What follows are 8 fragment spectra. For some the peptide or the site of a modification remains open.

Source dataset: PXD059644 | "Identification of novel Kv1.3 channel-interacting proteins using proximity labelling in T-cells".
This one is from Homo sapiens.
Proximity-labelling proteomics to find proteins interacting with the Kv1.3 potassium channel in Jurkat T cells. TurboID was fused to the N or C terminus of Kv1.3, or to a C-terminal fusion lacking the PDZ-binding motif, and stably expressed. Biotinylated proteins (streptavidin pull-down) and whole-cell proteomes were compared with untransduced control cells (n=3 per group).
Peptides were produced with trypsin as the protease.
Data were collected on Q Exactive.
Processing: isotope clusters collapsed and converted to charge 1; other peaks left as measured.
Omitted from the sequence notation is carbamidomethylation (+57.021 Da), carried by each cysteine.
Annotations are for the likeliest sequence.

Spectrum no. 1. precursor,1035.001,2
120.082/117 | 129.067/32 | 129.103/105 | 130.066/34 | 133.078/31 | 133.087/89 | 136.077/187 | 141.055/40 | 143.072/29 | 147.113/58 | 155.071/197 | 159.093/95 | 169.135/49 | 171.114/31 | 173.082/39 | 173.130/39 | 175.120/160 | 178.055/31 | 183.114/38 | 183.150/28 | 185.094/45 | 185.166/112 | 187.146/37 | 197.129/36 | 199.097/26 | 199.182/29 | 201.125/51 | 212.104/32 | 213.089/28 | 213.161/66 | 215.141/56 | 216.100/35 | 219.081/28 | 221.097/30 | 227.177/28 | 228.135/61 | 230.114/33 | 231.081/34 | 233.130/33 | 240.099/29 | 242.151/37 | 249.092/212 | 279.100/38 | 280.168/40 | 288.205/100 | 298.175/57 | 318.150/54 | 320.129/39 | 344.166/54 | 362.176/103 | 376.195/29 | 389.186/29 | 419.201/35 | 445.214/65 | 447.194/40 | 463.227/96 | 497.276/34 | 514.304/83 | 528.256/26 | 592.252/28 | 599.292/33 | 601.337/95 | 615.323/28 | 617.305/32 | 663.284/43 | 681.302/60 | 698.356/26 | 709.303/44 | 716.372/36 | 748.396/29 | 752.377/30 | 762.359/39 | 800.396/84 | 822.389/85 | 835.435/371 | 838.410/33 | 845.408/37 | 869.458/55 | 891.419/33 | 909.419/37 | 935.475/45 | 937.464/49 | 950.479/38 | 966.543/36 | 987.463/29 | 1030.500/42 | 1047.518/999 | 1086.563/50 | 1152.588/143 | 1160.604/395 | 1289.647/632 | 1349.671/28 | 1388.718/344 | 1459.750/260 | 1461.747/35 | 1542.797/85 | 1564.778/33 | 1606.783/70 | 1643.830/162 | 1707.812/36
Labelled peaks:
1047.52  y9
1289.65  y11
1160.60  y10
835.44  y7
1388.72  y12
1459.75  y13
249.09  b2
1643.83  y15-64
175.12  y1
120.08  Imm-F
362.18  b3
288.21  y2
463.23  b4
601.34  y5
1542.80  y14-64
514.30  y4
1606.78  y14
445.21  b4-18
681.30  b6
215.14  TL internal
344.17  b3-18
318.15  M[Oxidation]AV internal
185.09  b2-64
663.28  b6-18
1030.50  y9-17
447.19  M[Oxidation]AVE internal
762.36  b7-18
320.13  TM[Oxidation]A internal
909.42  b8
845.41  y15-18^2
187.15  TL-28 internal
197.13  TL-18 internal
716.37  b7-64
419.20  TM[Oxidation]AV internal
231.08  b2-18
497.28  y4-17
617.31  b6-64
171.11  AV internal
221.10  a2
748.40  y6
213.09  PD internal
219.08  M[Oxidation]A internal
592.25  b5-18
Best hit: M[Oxidation]TLTM[Oxidation]AVELPDSFSPELR (near certain)

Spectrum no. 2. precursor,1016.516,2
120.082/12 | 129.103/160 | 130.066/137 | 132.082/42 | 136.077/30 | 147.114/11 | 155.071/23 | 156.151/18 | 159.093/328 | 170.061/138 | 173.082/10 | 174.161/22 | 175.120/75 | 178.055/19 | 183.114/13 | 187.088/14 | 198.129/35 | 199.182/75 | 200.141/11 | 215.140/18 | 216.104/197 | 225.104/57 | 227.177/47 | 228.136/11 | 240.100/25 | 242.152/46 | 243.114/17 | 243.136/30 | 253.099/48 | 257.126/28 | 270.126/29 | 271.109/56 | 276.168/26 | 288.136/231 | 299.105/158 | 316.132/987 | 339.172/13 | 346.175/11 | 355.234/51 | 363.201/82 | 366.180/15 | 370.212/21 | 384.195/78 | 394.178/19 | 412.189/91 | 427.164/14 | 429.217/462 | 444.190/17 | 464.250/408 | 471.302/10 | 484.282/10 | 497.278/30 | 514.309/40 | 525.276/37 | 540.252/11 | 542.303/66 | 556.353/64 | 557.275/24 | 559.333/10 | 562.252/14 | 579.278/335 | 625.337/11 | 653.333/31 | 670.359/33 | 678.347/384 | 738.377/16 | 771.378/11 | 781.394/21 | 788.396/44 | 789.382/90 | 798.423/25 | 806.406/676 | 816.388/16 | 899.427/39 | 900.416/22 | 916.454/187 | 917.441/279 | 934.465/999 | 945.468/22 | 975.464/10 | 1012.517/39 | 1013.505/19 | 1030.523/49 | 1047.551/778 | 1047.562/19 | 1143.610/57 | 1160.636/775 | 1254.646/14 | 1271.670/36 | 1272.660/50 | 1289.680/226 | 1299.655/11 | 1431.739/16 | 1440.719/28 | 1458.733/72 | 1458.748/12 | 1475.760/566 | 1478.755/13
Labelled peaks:
934.47  b9
1047.55  b10
806.41  y14-17^2
917.44  b9-17
916.45  b9-18
129.10  y1-18
789.38  y6
1030.52  b10-17
525.28  y4
136.08  Imm-Y
120.08  Imm-F
1299.66  y11
147.11  y1
771.38  y6-18
Best hit: AFKGTDLSNLPVTYYSQK (likely)

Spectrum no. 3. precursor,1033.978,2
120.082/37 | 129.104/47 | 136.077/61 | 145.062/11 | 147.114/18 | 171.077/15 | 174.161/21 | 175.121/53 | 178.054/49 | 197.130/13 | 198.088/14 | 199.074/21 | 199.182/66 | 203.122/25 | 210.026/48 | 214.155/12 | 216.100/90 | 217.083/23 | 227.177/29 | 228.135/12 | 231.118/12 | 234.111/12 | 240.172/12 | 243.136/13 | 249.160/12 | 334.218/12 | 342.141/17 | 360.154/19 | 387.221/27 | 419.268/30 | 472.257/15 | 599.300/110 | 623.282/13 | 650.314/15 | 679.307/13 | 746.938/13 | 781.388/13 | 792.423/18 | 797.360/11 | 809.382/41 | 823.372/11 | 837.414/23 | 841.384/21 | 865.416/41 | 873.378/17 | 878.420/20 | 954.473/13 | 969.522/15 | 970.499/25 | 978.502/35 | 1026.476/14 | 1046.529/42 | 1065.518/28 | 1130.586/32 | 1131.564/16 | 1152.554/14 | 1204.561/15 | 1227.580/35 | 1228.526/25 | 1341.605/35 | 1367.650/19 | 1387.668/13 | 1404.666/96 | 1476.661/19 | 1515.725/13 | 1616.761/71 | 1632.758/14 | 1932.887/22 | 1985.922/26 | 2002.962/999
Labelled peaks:
599.30  b5
1404.67  y11-64
1616.76  y13-64
136.08  Imm-Y
175.12  y1
1341.61  b11
387.22  b3
203.12  a2
1228.53  b10
873.38  b7
231.12  b2
Best hit: MVRPDNCPEELYQLM[Oxidation]R (very likely)

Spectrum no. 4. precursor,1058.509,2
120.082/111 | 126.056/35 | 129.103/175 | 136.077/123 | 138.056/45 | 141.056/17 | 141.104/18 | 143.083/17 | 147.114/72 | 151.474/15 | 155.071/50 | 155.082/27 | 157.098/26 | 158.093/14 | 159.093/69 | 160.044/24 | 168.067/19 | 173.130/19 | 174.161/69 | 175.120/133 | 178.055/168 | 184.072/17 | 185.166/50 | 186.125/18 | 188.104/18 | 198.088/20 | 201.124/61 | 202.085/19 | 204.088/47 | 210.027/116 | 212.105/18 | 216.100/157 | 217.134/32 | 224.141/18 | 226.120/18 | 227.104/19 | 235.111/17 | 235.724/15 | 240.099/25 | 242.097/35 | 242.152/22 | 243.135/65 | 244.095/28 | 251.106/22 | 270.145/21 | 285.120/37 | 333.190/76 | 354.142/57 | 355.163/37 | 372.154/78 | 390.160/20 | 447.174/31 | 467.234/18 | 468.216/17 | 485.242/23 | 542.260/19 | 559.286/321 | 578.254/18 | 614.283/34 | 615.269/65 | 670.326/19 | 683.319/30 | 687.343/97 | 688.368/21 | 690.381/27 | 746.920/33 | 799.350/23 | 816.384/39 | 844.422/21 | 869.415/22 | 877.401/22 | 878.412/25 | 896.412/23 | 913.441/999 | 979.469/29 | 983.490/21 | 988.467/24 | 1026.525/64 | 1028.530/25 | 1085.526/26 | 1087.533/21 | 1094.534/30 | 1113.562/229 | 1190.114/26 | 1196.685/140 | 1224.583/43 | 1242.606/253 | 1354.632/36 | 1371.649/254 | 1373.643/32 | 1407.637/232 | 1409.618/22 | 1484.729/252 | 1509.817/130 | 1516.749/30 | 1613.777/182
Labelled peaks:
913.44  y8
559.29  y5
1371.65  y12
1242.61  y11
1484.73  y13
1113.56  y10
1613.78  y14
216.10  b2
175.12  y1
687.34  y6
372.15  b4-18
333.19  y3
243.14  LE internal
615.27  b6-17
1026.53  y9
201.12  SL internal
1224.58  y11-18
816.38  y7
355.16  PEQ internal
285.12  b3-18
1354.63  y12-17
614.28  b6-18
485.24  b5-18
896.41  y8-17
198.09  b2-18
390.16  b4
173.13  SL-28 internal
227.10  PE internal
670.33  y6-17
542.26  y5-17
226.12  QP internal
188.10  a2
158.09  y1-17
Best hit: NTSSLELEESLPEQPETGR (near certain)

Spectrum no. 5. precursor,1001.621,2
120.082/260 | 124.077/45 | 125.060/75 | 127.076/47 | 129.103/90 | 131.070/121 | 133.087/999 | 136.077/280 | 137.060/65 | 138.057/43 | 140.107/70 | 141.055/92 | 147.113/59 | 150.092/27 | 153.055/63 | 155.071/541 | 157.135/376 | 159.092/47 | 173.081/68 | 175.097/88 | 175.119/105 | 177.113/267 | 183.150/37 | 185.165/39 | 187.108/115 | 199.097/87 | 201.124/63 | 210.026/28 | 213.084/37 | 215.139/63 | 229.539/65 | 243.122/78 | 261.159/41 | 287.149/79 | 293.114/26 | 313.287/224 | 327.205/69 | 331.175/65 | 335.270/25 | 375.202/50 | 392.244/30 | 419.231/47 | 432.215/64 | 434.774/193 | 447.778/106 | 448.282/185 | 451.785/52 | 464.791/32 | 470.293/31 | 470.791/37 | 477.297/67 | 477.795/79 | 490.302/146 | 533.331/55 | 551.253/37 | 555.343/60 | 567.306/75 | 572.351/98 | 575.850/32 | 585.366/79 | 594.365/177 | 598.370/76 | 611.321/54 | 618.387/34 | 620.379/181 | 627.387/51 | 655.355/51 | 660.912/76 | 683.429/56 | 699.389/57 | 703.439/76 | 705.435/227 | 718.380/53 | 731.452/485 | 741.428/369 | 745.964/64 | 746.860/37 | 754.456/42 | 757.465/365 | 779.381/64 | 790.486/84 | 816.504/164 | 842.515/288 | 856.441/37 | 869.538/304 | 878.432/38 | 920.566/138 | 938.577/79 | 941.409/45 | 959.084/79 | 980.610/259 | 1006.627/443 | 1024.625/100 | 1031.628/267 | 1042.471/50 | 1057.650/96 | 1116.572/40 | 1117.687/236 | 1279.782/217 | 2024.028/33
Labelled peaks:
120.08  Imm-F
980.61  y8
129.10  y1-18
147.11  y1
159.09  Imm-W
470.29  b4
Best hit: KLDLWRLPPFLIIHLK (toss-up)

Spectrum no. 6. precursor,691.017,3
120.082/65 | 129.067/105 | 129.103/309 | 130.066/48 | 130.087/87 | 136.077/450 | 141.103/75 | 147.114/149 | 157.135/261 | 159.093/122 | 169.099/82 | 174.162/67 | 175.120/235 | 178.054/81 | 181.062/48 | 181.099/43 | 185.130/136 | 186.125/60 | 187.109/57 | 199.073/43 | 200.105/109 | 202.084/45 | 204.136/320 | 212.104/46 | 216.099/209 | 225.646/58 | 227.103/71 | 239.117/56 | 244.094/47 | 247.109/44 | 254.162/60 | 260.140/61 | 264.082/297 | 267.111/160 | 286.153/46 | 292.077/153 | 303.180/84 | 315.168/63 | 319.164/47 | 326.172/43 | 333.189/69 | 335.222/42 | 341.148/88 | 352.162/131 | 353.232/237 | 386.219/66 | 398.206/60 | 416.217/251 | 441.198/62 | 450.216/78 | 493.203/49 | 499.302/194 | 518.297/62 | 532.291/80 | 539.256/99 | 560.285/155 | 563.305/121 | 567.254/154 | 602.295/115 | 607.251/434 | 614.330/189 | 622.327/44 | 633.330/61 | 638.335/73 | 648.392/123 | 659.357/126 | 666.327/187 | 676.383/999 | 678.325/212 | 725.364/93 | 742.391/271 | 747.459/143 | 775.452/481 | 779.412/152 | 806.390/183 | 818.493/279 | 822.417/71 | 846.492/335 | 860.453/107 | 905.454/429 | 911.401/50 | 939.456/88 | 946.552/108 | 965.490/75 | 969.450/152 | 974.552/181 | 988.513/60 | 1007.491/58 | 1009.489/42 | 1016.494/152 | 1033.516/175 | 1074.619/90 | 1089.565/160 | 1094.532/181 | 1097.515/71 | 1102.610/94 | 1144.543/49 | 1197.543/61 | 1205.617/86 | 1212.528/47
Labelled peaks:
676.38  b6
775.45  b7
136.08  Imm-Y
905.45  y7-64
846.49  b8
818.49  a8
742.39  y6-64
353.23  b3
175.12  y1
678.33  y5
499.30  y4-64
614.33  y5-64
806.39  y6
974.55  b9
1033.52  y8-64
969.45  y7
747.46  a7
659.36  b6-17
648.39  a6
563.31  y4
946.55  a9
1102.61  b10
1074.62  a10
303.18  y2
450.22  y3
1097.52  y8
386.22  y3-64
254.16  b2
225.65  b4^2
286.15  y2-17
622.33  PPEVAQ internal
326.17  PEV internal
335.22  b3-18
Best hit: RPVPPEVAQQYQDIM[Oxidation]QR (near certain)

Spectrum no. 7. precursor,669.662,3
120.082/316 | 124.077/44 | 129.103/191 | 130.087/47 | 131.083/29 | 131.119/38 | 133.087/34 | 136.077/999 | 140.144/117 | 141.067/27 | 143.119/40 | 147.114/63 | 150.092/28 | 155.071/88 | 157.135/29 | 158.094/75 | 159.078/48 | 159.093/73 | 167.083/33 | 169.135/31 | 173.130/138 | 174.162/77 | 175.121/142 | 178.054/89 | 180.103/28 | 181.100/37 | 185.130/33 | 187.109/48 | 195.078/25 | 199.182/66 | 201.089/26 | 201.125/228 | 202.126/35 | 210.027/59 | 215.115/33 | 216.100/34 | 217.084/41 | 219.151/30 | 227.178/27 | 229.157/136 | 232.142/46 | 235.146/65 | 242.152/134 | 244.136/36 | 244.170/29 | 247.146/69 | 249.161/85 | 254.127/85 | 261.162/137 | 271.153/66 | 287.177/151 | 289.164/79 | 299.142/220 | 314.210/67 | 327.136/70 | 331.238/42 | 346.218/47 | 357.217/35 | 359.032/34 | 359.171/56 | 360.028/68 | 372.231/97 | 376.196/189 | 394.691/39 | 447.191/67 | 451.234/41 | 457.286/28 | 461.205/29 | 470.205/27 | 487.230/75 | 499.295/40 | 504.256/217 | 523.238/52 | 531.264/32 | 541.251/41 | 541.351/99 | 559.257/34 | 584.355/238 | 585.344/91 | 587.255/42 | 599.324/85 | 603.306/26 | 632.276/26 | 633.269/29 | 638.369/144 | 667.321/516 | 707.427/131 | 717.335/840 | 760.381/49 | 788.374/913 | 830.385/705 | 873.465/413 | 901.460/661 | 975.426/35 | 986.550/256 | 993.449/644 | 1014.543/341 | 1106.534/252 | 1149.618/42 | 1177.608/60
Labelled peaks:
136.08  Imm-Y
788.37  b7
717.34  b6
830.39  y7
901.46  b8
993.45  y8
667.32  y6
873.47  a8
1014.54  b9
120.08  Imm-F
986.55  a9
1106.53  y9
299.14  YY-28 internal
504.26  y5
376.20  y4
175.12  y1
254.13  b2-17
289.16  y3
158.09  y1-17
487.23  y5-17
327.14  YY internal
447.19  PSFD internal
271.15  b2
199.18  IL-28 internal
1177.61  b10
359.17  b6^2
760.38  a7
232.14  y2
1149.62  a10
451.23  b8^2
394.69  b7^2
216.10  QS internal
215.12  y2-17
185.13  AI internal
157.14  AI-28 internal
227.18  IL internal
Best hit: NRPSFDAILYYYQSGGR (near certain)

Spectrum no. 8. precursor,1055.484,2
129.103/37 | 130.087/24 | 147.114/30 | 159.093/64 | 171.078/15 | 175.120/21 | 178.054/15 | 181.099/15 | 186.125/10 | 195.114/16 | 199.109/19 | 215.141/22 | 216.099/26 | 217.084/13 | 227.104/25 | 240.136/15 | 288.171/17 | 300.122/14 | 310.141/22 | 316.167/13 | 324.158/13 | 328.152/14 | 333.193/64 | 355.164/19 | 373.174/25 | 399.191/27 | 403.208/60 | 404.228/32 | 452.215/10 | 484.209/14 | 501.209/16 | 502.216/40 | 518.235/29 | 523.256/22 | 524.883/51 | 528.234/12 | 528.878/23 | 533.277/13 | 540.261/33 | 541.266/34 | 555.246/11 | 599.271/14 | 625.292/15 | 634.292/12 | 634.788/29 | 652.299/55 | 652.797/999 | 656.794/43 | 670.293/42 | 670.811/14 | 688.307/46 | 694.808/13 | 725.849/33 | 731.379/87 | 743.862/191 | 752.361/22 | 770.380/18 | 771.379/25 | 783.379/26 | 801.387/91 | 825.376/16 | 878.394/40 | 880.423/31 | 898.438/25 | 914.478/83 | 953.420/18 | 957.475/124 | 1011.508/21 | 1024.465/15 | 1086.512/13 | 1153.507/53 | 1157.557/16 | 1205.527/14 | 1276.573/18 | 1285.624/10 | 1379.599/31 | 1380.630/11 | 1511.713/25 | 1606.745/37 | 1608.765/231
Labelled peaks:
1608.77  y14
957.48  y8
731.38  y6
333.19  y2
159.09  Imm-W
652.30  PPEQAE internal
1153.51  b10
502.22  b4
129.10  y1-18
404.23  y3
1379.60  b12
147.11  y1
634.79  y11-17^2
399.19  PTEA internal
373.17  b3
1511.71  y13
130.09  y1-17
310.14  EPT-18 internal
523.26  PPEQA internal
355.16  b3-18
953.42  b8
825.38  b7
1157.56  y10
1024.47  b9
240.14  b2-18
328.15  EPT internal
484.21  b4-18
599.27  b5
1086.51  y9
533.28  y4
324.16  EPP internal
316.17  y2-17
555.25  PEQAE internal
1285.62  y11
452.22  PPEQ internal
Best hit: KEDEPPEQAEPEPTEAWK (near certain)